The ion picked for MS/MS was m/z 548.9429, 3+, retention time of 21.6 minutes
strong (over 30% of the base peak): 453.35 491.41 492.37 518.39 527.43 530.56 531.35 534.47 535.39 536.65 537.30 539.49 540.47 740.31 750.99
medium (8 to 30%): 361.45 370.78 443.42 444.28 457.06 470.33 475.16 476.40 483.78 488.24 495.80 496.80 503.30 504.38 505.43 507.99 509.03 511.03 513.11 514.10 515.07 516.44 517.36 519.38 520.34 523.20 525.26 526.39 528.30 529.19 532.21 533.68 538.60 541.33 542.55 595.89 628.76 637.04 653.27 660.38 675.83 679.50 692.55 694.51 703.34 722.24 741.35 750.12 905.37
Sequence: VRGPVSGSPDSMNVSR
Assignment confidence: firm
Modified residues: none
Elemental formula: C66H113N23O24S
Share of listed intensity explained: 17%
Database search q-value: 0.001
Source protein: Inhibitor of nuclear factor kappa-B kinase subunit beta (Ikbkb, O88351)
Protein positions: 665-680
Stretches of unproven order: V1-S6, P9-M12, N13-V14, S15-R16
Fragment assignments:
| m/z | ion |
|---|---|
| 370.78 | b8^2 |
| 453.35 | y8^2 |
| 475.16 | y4 |
| 496.80 | y9^2 |
| 525.26 | y10^2 |
| 653.27 | b7 |
| 692.55 | b14^2 |
| 740.31 | b8 |
| 741.35 | b8 13C |
| 905.37 | y8 |

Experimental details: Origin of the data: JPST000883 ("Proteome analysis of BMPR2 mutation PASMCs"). In terms of species, the sample is from Mus musculus. Conditions of this sample: material: pulmonary artery smooth muscle cells; genotype: BMPR2 mutant, PERK conditional knockout; treatment: hypoxia. The sample was digested using trypsin. Recorded on Orbitrap Fusion ETD. Fragment tolerance: 0.5 m/z.